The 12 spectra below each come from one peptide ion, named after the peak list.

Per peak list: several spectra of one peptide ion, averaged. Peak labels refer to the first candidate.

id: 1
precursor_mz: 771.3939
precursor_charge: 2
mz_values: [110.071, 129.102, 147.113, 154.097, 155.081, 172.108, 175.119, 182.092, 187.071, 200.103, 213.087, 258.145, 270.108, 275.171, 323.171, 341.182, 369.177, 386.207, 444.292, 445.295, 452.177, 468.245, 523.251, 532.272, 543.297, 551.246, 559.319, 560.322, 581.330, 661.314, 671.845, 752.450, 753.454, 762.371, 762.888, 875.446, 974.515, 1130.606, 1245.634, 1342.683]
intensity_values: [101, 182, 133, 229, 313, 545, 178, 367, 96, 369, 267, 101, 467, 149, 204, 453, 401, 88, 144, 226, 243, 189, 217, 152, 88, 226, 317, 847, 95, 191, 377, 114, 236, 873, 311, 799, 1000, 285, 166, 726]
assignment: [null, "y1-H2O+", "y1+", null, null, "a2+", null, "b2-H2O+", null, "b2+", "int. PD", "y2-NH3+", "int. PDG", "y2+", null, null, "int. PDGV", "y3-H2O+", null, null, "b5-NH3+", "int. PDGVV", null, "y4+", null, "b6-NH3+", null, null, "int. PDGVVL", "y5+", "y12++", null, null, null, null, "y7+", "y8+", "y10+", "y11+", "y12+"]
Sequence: QAPDGVVLTEQEQK [high, 99%]
Mods: none
Calculated monoisotopic mass: 1540.7733 Da
Backbone bonds with an ion: 9 of 13

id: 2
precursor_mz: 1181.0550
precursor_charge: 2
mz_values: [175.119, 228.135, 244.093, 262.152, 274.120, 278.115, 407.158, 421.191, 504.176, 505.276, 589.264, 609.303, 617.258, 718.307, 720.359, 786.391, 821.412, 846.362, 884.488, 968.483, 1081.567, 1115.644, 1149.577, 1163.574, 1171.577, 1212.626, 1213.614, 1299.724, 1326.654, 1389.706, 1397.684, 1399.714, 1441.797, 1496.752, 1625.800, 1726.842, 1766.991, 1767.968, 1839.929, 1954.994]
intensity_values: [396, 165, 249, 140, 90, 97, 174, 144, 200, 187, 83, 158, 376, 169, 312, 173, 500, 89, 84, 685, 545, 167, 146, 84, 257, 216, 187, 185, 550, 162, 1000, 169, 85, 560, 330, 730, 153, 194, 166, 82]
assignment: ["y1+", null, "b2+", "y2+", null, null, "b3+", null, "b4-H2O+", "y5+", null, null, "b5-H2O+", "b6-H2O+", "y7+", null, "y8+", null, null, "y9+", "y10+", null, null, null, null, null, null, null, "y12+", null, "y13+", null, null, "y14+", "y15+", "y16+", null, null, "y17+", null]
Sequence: QDYN[Deamidated]LTEVANMLFTSQSGVSR [high, 99%]
Mods: deamidation on N4
Calculated monoisotopic mass: 2360.0954 Da
Backbone bonds with an ion: 15 of 20
Organism: Escherichia coli

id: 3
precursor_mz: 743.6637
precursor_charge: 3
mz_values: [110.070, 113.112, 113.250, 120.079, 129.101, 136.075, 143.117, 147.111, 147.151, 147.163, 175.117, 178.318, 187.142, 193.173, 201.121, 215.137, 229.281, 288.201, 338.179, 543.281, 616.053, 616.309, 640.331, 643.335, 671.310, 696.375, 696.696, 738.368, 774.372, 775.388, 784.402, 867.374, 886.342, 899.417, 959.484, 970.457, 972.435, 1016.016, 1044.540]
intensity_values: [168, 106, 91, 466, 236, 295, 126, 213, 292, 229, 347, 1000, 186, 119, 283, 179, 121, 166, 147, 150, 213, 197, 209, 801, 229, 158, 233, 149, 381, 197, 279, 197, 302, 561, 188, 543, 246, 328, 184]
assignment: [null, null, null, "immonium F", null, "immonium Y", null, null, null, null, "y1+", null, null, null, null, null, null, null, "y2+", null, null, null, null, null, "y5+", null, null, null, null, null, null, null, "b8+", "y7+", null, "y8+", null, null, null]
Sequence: QQQEN[Deamidated]AGEMELADLEGFYR [fairly high, 90%]
Mods: deamidation on N5
Calculated monoisotopic mass: 2227.9692 Da
Backbone bonds with an ion: 6 of 18
Organism: Escherichia coli

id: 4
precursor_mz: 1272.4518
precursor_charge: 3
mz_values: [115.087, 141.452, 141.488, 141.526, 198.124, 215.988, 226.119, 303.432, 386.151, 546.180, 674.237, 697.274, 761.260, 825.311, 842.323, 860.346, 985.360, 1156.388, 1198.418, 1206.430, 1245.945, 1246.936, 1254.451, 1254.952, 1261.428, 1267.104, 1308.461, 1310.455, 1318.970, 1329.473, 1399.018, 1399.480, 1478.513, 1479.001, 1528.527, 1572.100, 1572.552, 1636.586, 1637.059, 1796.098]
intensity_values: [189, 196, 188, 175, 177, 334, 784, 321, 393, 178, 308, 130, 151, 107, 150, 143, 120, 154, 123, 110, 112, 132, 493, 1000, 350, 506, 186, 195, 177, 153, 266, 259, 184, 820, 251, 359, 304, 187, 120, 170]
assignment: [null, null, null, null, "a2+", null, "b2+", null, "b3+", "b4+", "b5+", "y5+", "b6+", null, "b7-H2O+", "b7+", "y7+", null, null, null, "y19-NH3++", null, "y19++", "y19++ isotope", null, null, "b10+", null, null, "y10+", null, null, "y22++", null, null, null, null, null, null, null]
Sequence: PQC[Carbamidomethyl]C[Carbamidomethyl]QSVC[Carbamidomethyl]C[Carbamidomethyl]QPTC[Carbamidomethyl]C[Carbamidomethyl]RPSC[Carbamidomethyl]C[Carbamidomethyl]PSC[Carbamidomethyl]C[Carbamidomethyl]QTTC[Carbamidomethyl]C[Carbamidomethyl]R [fairly high, 90%]
Mods: carbamidomethylation on C3, carbamidomethylation on C4, carbamidomethylation on C8, carbamidomethylation on C9, carbamidomethylation on C13, carbamidomethylation on C14, carbamidomethylation on C18, carbamidomethylation on C19, carbamidomethylation on C22, carbamidomethylation on C23, carbamidomethylation on C27 and carbamidomethylation on C28
Calculated monoisotopic mass: 3814.3335 Da
Backbone bonds with an ion: 10 of 28

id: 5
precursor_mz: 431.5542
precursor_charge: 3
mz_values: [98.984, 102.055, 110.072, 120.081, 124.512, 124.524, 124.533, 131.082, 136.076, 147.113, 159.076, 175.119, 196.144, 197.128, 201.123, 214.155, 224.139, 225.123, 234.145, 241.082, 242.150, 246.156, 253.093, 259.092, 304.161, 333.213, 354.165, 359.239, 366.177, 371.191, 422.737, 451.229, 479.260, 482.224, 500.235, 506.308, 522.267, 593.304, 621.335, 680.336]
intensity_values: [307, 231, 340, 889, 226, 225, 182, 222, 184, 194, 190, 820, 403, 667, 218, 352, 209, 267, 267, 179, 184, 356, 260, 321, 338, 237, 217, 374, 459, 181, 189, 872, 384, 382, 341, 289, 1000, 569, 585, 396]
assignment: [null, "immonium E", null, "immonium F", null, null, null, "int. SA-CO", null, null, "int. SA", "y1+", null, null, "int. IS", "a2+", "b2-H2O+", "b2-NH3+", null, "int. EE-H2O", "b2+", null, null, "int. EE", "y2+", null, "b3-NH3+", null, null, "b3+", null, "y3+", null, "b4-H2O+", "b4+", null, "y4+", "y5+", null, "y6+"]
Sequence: QIEEISAAFER [high, 99%]
Mods: none
Calculated monoisotopic mass: 1291.6408 Da
Backbone bonds with an ion: 9 of 10
Organism: Escherichia coli

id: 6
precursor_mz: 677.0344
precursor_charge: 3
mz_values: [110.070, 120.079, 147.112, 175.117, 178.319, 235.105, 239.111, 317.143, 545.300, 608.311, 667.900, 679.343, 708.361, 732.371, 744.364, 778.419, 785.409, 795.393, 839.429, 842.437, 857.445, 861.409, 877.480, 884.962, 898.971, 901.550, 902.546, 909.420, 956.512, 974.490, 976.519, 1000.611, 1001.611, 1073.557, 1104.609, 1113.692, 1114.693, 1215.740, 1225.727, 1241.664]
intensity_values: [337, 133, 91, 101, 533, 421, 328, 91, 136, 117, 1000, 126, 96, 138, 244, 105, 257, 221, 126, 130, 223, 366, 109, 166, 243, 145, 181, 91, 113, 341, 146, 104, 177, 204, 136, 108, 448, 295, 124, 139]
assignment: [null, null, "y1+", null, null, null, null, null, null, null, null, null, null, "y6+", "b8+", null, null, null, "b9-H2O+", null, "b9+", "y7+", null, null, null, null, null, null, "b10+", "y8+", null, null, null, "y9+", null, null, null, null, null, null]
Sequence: QVAM[Oxidation]GLAGLVVIEDDEILK [fairly high, 90%]
Mods: oxidation on M4
Calculated monoisotopic mass: 2028.0813 Da
Backbone bonds with an ion: 7 of 18
Organism: Escherichia coli

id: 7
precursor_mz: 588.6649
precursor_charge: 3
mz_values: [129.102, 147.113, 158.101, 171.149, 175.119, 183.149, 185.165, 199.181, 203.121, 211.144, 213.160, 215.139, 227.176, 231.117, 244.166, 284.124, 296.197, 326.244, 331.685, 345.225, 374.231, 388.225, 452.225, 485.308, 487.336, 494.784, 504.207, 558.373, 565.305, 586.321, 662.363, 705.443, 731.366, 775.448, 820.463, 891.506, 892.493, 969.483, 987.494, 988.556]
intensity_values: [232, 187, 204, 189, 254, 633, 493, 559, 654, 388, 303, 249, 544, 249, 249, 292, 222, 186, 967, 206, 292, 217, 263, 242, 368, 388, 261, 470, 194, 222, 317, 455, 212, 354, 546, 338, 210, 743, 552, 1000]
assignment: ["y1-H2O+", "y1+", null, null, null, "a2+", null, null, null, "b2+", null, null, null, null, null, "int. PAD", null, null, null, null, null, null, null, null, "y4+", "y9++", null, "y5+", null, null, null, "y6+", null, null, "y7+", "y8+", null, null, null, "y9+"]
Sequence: PLLSHN[Deamidated]LPADFAALRK [high, 99%]
Mods: deamidation on N6
Calculated monoisotopic mass: 1762.9730 Da
Backbone bonds with an ion: 8 of 15
Organism: Escherichia coli

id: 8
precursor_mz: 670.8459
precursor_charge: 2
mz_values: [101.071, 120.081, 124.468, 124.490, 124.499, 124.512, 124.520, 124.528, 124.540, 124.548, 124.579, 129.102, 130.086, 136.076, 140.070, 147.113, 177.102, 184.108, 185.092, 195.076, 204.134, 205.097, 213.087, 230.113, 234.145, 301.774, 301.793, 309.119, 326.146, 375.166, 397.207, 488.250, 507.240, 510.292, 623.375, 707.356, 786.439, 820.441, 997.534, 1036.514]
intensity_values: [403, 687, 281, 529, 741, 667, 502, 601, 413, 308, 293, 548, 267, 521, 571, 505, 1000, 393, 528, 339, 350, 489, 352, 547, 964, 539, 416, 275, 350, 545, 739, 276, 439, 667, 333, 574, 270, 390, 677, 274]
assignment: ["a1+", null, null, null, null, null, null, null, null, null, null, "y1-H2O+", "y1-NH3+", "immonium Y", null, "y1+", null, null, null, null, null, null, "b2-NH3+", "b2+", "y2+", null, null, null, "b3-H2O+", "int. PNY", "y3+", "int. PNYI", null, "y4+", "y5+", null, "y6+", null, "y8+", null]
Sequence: QTNPNYILYSK [high, 99%]
Mods: none
Calculated monoisotopic mass: 1339.6772 Da
Backbone bonds with an ion: 8 of 10
Organism: Escherichia coli

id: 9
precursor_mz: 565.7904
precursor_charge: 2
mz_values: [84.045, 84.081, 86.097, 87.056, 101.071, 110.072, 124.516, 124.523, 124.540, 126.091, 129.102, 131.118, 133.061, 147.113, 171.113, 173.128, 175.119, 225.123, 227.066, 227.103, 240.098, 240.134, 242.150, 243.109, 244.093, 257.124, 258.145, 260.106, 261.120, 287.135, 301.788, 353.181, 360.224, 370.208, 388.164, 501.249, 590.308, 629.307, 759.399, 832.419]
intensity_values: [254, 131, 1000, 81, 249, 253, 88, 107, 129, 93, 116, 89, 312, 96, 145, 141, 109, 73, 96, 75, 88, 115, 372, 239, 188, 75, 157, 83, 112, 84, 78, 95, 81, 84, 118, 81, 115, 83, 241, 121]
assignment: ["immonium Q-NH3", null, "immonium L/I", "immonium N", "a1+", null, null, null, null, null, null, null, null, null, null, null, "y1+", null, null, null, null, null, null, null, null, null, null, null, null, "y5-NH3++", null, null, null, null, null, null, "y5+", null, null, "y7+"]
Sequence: QGLNQGLNMR [fairly high, 90%]
Mods: none
Calculated monoisotopic mass: 1129.5662 Da
Backbone bonds with an ion: 3 of 9
Organism: Escherichia coli

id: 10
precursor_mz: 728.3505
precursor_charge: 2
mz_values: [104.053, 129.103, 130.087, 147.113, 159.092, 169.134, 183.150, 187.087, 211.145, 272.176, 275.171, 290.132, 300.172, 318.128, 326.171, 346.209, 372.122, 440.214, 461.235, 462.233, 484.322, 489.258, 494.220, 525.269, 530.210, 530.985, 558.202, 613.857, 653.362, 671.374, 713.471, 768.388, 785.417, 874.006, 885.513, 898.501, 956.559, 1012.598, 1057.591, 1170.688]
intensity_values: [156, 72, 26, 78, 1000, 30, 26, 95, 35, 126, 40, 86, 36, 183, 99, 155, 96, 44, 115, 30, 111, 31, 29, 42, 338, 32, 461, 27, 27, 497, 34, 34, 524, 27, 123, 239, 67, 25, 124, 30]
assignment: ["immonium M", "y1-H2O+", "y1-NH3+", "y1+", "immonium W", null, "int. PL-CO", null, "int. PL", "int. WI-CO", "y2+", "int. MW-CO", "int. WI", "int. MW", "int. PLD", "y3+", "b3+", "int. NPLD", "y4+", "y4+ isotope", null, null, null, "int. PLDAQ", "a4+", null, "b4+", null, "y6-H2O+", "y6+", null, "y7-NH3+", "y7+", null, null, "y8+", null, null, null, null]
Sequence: Q[Gln->pyro-Glu]EMWINPLDAQK [high, 99%]
Mods: cyclisation to pyroglutamate on Q1
Calculated monoisotopic mass: 1454.6864 Da
Backbone bonds with an ion: 8 of 11
Organism: Escherichia coli

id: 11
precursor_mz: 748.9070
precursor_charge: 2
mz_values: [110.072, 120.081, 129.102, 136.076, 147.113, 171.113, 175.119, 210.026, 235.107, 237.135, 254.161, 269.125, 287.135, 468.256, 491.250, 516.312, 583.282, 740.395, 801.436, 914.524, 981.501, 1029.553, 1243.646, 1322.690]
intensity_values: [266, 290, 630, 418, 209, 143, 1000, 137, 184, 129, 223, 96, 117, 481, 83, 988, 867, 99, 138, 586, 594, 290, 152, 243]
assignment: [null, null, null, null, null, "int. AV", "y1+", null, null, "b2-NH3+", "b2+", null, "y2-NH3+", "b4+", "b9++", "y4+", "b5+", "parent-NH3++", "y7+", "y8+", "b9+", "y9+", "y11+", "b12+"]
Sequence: PRVDDLAVDLVER [high, 99%]
Mods: none
Calculated monoisotopic mass: 1495.7995 Da
Backbone bonds with an ion: 6 of 12
Organism: Escherichia coli

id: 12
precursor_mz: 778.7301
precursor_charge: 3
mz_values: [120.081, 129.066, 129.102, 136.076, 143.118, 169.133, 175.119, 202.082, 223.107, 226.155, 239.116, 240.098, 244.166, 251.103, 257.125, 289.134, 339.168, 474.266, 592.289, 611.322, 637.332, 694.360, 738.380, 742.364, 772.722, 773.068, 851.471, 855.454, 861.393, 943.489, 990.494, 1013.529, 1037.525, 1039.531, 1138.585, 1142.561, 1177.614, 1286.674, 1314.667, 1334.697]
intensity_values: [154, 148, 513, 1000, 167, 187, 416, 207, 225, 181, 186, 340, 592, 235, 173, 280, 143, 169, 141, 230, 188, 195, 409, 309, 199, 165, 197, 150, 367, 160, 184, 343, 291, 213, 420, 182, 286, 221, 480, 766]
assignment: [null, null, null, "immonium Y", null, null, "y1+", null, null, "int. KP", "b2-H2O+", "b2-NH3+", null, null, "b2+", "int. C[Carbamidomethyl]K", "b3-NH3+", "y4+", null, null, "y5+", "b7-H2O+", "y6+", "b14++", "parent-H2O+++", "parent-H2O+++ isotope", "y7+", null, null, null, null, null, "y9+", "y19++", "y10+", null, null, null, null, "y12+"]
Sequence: QQVGGLEC[Carbamidomethyl]KPVTGEITYGLER [fairly high, 90%]
Mods: carbamidomethylation on C8
Calculated monoisotopic mass: 2333.1685 Da
Backbone bonds with an ion: 9 of 20
Organism: Escherichia coli

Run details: The sample material stems from Escherichia coli. Peptide fragmentation: HCD.